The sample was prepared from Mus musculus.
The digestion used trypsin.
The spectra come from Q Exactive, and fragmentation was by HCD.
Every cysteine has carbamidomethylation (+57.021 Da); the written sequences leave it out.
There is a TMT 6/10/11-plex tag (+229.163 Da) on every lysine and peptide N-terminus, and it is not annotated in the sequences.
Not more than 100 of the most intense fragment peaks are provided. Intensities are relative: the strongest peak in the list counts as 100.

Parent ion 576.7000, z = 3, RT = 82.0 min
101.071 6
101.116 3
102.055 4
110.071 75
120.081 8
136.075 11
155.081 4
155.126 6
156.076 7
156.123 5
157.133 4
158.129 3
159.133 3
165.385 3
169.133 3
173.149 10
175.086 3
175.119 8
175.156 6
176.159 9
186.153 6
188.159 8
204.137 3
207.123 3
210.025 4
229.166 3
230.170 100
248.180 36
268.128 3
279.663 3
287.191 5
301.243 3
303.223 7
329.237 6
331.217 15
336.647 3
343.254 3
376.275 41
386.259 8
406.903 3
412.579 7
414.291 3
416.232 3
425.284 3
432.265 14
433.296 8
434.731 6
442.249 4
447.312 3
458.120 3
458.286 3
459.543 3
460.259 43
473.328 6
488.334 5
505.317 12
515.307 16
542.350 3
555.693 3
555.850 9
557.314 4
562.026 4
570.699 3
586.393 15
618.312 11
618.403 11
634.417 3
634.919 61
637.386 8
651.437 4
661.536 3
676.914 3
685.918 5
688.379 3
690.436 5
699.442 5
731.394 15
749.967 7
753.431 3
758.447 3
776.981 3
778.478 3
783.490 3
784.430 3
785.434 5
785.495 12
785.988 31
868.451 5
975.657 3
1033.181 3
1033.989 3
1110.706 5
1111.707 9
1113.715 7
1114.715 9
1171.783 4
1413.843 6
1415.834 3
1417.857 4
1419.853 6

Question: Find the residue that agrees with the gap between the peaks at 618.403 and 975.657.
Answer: For a gap of 357.254, the match is lysine (K) with a TMT 6/10/11-plex tag, with residue mass 357.258.

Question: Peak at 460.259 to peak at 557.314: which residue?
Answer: Subtraction gives 97.055, which matches the residue mass of proline (P) (97.053).

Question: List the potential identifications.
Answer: TEPPVKLEK
Posterior probability: 99%

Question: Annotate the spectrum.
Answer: imm(E) = 102.055; intact tag = 230.170; a1 = 303.223; b1 = 331.217; y1 = 376.275; a2 = 432.265; b2-H2O = 442.249; b2 = 460.259; y4²⁺ = 488.334; y2 = 505.317; b6²⁺ = 555.850; b3 = 557.314; parent-H2O³⁺ = 570.699; y6²⁺ = 586.393; y3 = 618.403; y7²⁺ = 634.919; PPVK internal = 651.437; b8²⁺ = 676.914; y8-H2O²⁺ = 690.436; y8²⁺ = 699.442; b5 = 753.431; y4 = 975.657; y6 = 1171.783